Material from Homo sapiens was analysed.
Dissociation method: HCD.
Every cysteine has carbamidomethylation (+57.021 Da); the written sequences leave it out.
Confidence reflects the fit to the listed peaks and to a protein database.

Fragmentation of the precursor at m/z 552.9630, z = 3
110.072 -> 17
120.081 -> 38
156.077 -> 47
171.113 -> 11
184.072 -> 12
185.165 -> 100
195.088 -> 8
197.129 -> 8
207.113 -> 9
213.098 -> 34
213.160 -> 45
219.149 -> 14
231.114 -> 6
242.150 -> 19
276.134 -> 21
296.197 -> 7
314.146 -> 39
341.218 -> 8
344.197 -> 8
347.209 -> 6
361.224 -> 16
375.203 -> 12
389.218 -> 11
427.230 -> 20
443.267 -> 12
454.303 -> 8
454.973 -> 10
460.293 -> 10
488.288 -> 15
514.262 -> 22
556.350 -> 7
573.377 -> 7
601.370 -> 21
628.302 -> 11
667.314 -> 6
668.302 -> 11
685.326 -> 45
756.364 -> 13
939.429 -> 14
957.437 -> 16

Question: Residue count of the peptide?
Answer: 18 residues.

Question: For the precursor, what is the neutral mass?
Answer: 1655.867 Da, calculated as (m/z − 1.00728) × 3.

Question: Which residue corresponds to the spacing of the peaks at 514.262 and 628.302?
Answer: Gap of 114.040 observed, consistent with residue mass 114.043 for asparagine (N).

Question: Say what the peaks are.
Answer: y(1) = 156.077, y(2) = 213.098, y(3) = 314.146, y(4) = 427.230, y(5) = 514.262, y(6) = 628.302, y(7) = 685.326, y(8) = 756.364, y(11) = 957.437, b(2) = 213.160, b(5) = 454.303, b(6) = 601.370, y(2)-H2O = 195.088, y(7)-H2O = 667.314, y(7)-NH3 = 668.302, y(11)-H2O = 939.429, a(2) = 185.165, a(6) = 573.377, int(LG) = 171.113, int(LGA) = 242.150, int(GAF) = 276.134, int(VLGA) = 341.218, int(GAFV) = 375.203, int(LGAF) = 389.218, immonium H = 110.072, immonium F = 120.081

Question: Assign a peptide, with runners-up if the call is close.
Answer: LVLGAFVGGSAGNSLTGH
ID confidence: almost certain, 99%
Also possible: -